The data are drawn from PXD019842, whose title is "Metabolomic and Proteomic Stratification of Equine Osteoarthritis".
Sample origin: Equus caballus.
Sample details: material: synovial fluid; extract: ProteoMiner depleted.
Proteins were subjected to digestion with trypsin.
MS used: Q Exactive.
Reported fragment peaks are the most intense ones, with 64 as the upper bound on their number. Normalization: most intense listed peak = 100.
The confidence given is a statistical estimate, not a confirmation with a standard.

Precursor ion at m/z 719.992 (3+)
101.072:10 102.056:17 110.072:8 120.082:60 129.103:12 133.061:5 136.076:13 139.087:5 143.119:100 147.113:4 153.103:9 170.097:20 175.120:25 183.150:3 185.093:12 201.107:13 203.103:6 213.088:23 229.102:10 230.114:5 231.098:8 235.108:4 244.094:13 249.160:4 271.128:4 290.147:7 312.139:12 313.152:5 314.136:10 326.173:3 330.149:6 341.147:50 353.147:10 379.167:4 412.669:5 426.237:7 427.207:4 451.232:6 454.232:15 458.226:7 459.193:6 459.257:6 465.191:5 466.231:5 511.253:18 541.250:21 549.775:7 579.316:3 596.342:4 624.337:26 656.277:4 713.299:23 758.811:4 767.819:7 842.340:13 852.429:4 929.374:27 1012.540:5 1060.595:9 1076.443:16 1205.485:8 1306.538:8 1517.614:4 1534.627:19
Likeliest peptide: [+57.0215]-LPDQLPMTEFSEGDNHDR
Match confidence: 75%
Next best: something unlisted, 25%
Observed mass: 2156.954 Da
Fragment matches: 101.072 -> immonium Q, 102.056 -> immonium E, 110.072 -> immonium H, 120.082 -> immonium F, 143.119 -> a1, 175.120 -> y1, 185.093 -> internal-PD-CO, 201.107 -> internal-PM-CO, 203.103 -> internal-TE-CO, 213.088 -> internal-PD, 229.102 -> internal-PM, 231.098 -> internal-TE, 235.108 -> internal-FS, 244.094 -> internal-DQ, 271.128 -> y4^2, 290.147 -> y2, 312.139 -> internal-PMT-H2O, 330.149 -> internal-PMT, 341.147 -> internal-PDQ, 412.669 -> y7-H2O^2, 427.207 -> y3, 454.232 -> internal-PDQL, 459.193 -> internal-PMTE, 465.191 -> y8^2, 511.253 -> b4, 541.250 -> y4, 596.342 -> a5, 624.337 -> b5, 656.277 -> y5, 713.299 -> y6, 758.811 -> y13-H2O^2, 767.819 -> y13^2, 842.340 -> y7, 852.429 -> b7, 929.374 -> y8, 1076.443 -> y9, 1205.485 -> y10, 1306.538 -> y11, 1517.614 -> y13-NH3, 1534.627 -> y13